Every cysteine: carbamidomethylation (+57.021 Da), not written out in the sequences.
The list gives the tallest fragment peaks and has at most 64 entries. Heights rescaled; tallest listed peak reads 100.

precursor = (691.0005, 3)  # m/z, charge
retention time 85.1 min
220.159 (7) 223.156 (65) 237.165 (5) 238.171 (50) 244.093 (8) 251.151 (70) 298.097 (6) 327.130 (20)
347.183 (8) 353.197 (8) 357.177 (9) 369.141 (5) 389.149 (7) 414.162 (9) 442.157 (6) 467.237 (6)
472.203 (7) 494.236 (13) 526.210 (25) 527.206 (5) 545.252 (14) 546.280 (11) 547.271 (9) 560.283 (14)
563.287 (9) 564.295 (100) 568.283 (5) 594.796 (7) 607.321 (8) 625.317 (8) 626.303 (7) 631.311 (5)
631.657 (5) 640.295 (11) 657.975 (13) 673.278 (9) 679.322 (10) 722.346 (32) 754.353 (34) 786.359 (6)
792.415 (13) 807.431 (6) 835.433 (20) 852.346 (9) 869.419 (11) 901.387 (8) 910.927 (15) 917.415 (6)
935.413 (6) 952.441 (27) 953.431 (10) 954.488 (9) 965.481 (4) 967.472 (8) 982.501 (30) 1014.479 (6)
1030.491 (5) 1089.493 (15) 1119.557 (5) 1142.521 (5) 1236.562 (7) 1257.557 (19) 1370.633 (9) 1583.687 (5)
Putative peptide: HLNEIDLFHCIDPNDSK[+4.0251]
Probability correct: 0.99
Runners-up: -
Calculated monoisotopic mass: 2069.9778 Da; Matched intensity: 79%; Bond coverage: 14 of 16; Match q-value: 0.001; Taxon: Homo sapiens; Observed mass: 2069.980 Da; Residues whose order the peaks leave open: N3-E4, S16-K17
Peaks accounted for:
mz,ion
238.171,y2+
353.197,y3+
467.237,y4+
564.295,y5+
679.322,y6+
792.415,y7+
952.441,y8+
1089.493,y9+
545.252,y9++
1236.562,y10+
910.927,y15++
967.472,y16++
251.151,b2+
494.236,b4+
607.321,b5+
722.346,b6+
835.433,b7+
982.501,b8+
1119.557,b9+
560.283,b9++
640.295,b10++
754.353,b12++
917.415,b15++
220.159,y2-H2O+
546.280,y5-H2O+
547.271,y5-NH3+
935.413,y8-NH3+
347.183,b3-H2O+
965.481,b8-NH3+
223.156,a2+
244.093,NE internal
298.097,HC internal
327.130,DPN internal
357.177,LNE internal
389.149,CID internal
414.162,PNDS internal
442.157,DPND internal
472.203,NEID internal
526.210,HCID internal

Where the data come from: The material is from Homo sapiens. Sample details: strain: Jurkat (CD22BBz CAR clone) co-incubated with NALM6; material: cells; time: 15 min co-incubation; extract: phosphopeptides (TiO2 and Fe-NTA enrichment); fraction: high pH fraction 6. Proteins were proteolysed with trypsin. Instrument: Q Exactive HF-X; fragmentation: HCD.